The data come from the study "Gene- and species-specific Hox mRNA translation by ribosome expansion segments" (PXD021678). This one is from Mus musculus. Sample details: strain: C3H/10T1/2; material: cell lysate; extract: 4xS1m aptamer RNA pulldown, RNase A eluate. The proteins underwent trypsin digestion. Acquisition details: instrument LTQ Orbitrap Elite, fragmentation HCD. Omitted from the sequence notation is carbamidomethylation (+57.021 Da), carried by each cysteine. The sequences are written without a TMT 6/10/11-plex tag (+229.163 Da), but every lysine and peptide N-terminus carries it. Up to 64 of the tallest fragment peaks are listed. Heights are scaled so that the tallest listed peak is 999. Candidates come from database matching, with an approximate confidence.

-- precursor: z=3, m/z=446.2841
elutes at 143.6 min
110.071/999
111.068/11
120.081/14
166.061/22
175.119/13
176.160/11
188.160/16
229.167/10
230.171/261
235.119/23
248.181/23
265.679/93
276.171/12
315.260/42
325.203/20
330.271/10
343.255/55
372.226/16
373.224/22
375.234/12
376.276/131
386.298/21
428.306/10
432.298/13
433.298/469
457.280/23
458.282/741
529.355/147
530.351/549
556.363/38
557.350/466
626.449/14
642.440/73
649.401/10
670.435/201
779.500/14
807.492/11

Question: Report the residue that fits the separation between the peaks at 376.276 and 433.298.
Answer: A difference of 57.022 is observed; it matches glycine (G), residue mass 57.021.

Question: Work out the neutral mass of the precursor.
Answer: 1335.830 Da. Working: subtract the proton mass 1.00728 from the m/z, then multiply by 3.

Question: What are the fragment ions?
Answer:
376.276	y1 +K
433.298	y2 +G
530.351	y3 +P
265.679	y3^2
343.255	b1 +I
458.282	b2 +D
557.350	b3 +V
670.435	b4 +L
807.492	b5 +H
649.401	y4-H2O
315.260	a1
529.355	a3
642.440	a4
779.500	a5
235.119	int(HP)
110.071	imm H
230.171	whole tag

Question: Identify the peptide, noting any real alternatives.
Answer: IDVLHPGK
Conf.: high, 99%

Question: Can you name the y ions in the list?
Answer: y1, y2 and y3.